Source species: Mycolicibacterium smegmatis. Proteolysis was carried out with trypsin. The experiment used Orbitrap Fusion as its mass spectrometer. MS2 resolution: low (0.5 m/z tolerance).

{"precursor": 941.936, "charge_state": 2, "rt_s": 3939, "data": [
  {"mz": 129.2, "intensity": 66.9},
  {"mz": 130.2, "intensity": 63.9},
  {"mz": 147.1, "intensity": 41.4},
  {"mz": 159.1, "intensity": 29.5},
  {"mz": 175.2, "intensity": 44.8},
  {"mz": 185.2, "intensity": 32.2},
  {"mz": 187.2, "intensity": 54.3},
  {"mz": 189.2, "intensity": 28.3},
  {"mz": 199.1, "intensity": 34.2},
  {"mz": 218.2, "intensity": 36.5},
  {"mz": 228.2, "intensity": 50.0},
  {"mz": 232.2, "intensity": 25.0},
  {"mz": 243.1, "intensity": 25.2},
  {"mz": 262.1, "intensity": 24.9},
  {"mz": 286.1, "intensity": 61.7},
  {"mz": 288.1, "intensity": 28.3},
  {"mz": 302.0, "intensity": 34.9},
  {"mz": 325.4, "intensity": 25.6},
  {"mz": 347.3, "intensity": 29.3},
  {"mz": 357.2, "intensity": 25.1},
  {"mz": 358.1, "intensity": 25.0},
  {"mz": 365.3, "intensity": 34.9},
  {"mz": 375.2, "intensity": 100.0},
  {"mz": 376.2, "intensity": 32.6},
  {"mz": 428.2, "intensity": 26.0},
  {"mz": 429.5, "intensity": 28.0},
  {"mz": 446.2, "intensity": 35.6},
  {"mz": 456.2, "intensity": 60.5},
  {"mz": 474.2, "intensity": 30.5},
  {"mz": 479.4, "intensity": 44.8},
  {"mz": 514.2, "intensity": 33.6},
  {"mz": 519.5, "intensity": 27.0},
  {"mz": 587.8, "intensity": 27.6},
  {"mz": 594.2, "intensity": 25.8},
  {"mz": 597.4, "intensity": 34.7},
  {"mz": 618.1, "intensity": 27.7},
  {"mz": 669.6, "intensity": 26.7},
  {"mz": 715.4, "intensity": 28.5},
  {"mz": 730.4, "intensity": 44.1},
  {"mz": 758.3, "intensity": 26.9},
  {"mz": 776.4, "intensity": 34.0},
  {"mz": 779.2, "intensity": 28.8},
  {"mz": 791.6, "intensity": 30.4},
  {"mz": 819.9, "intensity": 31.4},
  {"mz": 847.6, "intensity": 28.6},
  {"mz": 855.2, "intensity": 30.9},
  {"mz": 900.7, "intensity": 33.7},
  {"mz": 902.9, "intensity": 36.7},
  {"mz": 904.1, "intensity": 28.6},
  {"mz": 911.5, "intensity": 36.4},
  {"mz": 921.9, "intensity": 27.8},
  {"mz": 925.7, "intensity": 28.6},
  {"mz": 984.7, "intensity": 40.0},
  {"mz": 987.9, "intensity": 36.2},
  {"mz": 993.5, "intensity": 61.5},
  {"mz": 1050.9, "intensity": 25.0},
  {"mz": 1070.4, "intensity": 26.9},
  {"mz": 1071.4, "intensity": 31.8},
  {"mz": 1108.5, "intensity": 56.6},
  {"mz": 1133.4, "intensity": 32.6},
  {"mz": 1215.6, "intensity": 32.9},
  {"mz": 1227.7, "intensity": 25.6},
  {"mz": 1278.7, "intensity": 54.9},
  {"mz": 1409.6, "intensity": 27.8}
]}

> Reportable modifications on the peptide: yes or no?
None to report.

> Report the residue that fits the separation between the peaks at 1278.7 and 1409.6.
Taking the difference yields 130.9, in agreement with methionine (M), residue mass 131.0.

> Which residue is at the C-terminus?
Residue: lysine (K).

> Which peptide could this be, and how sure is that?
STGEVMGIDHDFGTAFAK
Estimated confidence: 0.99

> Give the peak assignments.
375.2 (b4), 129.2 (y1-H2O), 993.5 (y9), 456.2 (b5-H2O), 1108.5 (y10), 1278.7 (y12), 228.2 (b3-H2O), 147.1 (y1), 218.2 (y2), 365.3 (y3), 376.2 (b4 iso1), 819.9 (y15 2+), 474.2 (b5), 347.3 (y3-H2O or a4), 189.2 (b2), 1409.6 (y13), 357.2 (b4-H2O)

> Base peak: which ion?
mz=375.2; ion=b4; description=the first 4 residues (STGE), charge 1+

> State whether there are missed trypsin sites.
None.

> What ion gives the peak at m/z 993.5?
The signal at m/z 993.5 corresponds to y9, namely the last 9 residues (HDFGTAFAK), charge 1+.